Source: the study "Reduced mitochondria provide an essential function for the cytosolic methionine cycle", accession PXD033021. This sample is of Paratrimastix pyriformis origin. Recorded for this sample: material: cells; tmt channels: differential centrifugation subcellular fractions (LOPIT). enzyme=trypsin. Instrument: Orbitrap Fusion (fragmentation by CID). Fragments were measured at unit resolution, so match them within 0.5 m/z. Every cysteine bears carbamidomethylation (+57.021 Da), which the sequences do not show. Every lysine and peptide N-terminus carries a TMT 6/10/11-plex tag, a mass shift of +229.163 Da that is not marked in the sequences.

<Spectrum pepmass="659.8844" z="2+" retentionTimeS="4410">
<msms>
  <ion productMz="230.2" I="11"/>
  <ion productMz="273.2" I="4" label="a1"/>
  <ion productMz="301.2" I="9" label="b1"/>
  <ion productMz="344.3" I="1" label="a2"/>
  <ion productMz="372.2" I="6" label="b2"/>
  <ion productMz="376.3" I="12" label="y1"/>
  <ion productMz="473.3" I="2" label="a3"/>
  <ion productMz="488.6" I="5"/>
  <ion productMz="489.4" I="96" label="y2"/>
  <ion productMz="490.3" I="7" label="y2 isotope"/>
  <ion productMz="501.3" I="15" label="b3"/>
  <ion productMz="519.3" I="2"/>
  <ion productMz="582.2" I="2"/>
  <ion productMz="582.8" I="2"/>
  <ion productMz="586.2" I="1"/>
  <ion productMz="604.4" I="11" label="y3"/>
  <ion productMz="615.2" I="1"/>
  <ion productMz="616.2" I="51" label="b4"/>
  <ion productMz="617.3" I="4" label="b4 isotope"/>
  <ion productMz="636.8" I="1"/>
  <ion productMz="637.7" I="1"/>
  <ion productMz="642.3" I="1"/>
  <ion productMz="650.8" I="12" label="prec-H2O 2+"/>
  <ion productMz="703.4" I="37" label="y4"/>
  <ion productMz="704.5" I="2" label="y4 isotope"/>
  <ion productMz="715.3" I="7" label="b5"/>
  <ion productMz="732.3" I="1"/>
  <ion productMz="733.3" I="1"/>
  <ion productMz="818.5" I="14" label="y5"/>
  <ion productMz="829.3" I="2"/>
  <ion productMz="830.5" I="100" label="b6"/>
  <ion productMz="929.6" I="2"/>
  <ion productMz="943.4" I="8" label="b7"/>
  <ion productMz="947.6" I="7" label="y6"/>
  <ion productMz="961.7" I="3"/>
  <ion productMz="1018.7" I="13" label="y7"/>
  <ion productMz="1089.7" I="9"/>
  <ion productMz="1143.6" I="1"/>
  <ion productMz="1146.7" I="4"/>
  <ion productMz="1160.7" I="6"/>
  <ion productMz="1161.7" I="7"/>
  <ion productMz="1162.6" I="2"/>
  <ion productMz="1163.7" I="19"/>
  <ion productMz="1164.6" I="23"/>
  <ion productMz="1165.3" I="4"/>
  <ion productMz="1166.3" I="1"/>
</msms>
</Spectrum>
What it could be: {"AAQ[+0.9840]DVDLK": "99%"}
Modifications: deamidation on Q3 | Chemical formula: C52[13C]8H101N11[15N]2O19 | Cleavages seen: 7 of 7 | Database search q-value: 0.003 | Source protein: Small ribosomal subunit protein eS1 (PAPYR_7899, A0ABQ9YMN6) | Observed mass: 1317.754 Da